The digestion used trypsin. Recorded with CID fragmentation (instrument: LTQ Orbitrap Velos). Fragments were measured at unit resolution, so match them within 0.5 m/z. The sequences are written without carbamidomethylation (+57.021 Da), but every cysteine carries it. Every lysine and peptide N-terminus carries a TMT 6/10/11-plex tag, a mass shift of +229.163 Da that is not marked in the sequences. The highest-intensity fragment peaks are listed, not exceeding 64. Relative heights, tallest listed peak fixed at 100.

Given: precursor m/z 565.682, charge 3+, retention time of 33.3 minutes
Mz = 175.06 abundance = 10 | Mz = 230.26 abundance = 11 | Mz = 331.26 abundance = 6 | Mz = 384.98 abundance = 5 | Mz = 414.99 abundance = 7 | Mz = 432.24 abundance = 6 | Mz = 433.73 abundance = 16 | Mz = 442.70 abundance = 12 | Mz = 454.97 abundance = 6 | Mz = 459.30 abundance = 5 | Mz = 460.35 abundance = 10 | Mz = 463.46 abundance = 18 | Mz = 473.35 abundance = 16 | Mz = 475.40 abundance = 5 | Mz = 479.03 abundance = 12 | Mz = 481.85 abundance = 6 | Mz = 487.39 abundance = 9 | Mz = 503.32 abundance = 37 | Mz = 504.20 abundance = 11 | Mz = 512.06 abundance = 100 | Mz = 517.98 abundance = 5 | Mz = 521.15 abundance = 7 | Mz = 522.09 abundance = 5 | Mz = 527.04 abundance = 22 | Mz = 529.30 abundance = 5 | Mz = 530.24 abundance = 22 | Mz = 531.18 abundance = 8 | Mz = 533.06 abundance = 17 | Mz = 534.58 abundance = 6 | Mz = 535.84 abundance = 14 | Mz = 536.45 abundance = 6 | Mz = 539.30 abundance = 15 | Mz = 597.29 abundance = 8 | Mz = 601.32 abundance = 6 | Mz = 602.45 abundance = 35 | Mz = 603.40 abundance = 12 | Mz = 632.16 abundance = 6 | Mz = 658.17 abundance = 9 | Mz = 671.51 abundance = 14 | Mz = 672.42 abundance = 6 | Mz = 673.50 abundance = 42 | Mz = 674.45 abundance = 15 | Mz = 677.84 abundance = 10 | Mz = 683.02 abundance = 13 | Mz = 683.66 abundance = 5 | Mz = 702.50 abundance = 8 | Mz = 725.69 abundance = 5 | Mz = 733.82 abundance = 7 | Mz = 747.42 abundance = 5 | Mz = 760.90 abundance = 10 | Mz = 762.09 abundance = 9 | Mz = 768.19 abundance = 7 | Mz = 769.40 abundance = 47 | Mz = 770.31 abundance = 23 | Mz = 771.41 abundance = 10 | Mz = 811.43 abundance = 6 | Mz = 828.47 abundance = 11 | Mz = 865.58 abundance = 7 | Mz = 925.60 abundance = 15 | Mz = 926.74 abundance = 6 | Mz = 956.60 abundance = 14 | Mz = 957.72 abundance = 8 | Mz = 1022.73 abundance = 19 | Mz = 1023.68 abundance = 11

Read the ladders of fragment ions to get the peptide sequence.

The 3+ precursor at m/z 565.682 corresponds to a neutral mass of 1694.024 Da.

Beginning at water plus a proton (19.018), read the y ions from the C-terminus:
y1 175.06: +156.04 = R
y? 828.47: +653.41 = an open gap
y? 925.60: +97.13 = P
y? 1022.73: +97.13 = P
Interval from the last y ion to the full peptide (MH+): 672.30 = an open gap

b ladder from the N-terminus, baseline proton = 1.007:
b1 331.26: +330.25 = T with the terminal +229.16
b2 432.24: +100.98 = T
b3 503.32: +71.08 = A
b4 602.45: +99.13 = V
b5 673.50: +71.05 = A

Partial sequence: TTAVAPP[653.41]R.

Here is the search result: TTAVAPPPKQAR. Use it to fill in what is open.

653.41: PK(+229.16)QA, 653.406 by calculation
Its calculated mass is 1694.024 Da, and the precursor gives 1694.024.

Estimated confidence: 99%
Fragment annotation: y1 175.06, b1 331.26, y5^2+ 414.99, b2 432.24, y6^2+ 463.46, a3 475.40, b3 503.32, b3 M+1 504.20, y7^2+ 512.06, b4 602.45, b4 M+1 603.40, b5 673.50, b5 M+1 674.45, y11^2+ 683.02, b10^2+ 725.69, b11^2+ 760.90, y5-NH3 811.43, y5 828.47, y6 925.60, y6 M+1 926.74, y7 1022.73, y7 M+1 1023.68